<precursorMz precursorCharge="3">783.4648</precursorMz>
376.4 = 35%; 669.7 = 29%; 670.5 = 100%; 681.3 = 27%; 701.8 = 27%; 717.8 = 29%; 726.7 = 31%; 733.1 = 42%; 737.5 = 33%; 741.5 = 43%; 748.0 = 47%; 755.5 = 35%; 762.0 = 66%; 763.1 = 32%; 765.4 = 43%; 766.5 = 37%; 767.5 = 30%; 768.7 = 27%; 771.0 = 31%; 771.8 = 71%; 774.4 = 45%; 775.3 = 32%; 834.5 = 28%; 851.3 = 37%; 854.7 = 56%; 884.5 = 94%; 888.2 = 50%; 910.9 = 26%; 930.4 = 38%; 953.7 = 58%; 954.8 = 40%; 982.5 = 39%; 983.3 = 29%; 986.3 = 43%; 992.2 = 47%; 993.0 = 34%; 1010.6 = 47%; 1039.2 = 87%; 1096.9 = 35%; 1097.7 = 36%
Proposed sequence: (tmt)-VLLWLVGLQNVFSHQLPR [firm]
Calculated monoisotopic mass: 2347.3731 Da
Error: -0.2 ppm
Explained intensity: 38%
Bond coverage: 9 of 17
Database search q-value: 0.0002
Source protein: Histone acetyltransferase KAT2A (KAT2A, Q92830)
Protein positions: 516-533
Taxon: Homo sapiens
Precursor neutral mass: 2347.373 Da
Residues the ladder does not order: V1-W4, L8-Q9, N10-V11, S13-Q15, P17-R18
Labelled peaks:
669.7,y11++
733.1,b11++
737.5,y6
741.5,b4
748.0,y13++
854.7,b5
884.5,y7
953.7,b6
954.8,b6 iso1
982.5,b15++
1010.6,b7 or y17++
1039.2,b16++
1097.7,y9

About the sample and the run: Taxon: Homo sapiens. Enzyme used for proteolysis: trypsin. For these measurements the instrument was Orbitrap Fusion Lumos and fragmentation was done by CID. Low-resolution MS/MS; allow 0.5 m/z on fragment masses.